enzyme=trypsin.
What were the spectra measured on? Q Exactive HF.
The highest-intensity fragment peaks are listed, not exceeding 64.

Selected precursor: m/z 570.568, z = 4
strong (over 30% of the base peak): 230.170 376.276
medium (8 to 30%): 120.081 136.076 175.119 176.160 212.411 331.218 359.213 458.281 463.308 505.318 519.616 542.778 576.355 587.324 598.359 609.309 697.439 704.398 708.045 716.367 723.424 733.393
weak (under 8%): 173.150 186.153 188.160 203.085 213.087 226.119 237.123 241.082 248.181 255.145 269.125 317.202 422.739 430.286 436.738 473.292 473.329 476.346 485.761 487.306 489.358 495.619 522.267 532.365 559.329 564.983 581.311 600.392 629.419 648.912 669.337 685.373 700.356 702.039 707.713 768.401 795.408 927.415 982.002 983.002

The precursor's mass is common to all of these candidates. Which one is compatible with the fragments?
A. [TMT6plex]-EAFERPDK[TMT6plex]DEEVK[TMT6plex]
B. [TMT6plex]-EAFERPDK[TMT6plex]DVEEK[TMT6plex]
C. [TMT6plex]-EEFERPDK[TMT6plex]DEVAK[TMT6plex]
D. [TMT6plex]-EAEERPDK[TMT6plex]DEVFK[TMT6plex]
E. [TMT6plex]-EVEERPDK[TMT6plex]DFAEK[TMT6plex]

Candidate E. Matched b and y ions per candidate: 2 for A, 3 for B, 2 for C, 2 for D and 14 for E.

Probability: 99%
Explained peaks:
imm. F 120.081
int PD 213.087
intact tag 230.170
a1 331.218
b1 359.213
y1 376.276
a2 430.286
b5++ 436.738
b2 458.281
int DK[TMT6plex] 473.292
y2-H2O 487.306
y2 505.318
b9+++ 519.616
b7++ 542.778
a3 559.329
y10+++ 564.983
y3 576.355
b3 587.324
y6++ 598.359
int PDK[TMT6plex]D 685.373
y8++ 704.398
b4 716.367
y4 723.424